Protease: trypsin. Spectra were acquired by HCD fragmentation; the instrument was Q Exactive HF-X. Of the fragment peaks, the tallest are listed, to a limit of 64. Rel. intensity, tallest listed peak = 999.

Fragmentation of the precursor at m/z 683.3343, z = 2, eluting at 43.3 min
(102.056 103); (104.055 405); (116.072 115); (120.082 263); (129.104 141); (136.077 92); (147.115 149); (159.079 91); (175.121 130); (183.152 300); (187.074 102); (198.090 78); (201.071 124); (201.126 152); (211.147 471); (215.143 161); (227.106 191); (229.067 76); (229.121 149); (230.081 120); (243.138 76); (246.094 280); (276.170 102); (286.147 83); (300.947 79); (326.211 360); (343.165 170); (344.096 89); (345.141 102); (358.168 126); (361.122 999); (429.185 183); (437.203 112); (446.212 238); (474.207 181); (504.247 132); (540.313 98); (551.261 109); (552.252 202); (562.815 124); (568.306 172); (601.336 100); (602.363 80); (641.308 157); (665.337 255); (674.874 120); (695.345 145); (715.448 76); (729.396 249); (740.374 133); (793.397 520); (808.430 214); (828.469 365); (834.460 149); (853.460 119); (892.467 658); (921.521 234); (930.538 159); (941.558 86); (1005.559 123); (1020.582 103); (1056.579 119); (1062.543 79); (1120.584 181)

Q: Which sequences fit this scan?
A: MNDIVQIM[Oxidation]ETR, secure

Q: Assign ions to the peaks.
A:
mz,ion
102.056,immonium E
104.055,immonium M
175.121,y1
229.067,b2-NH3
246.094,b2
276.170,y2
343.165,internal NDI
344.096,b3-NH3
361.122,b3
446.212,a4
474.207,b4
552.252,y4
601.336,y5-CH4SO
665.337,y5
729.396,y6-CH4SO
793.397,y6
828.469,y7-CH4SO
892.467,y7
941.558,y8-CH4SO
1005.559,y8
1056.579,y9-CH4SO
1120.584,y9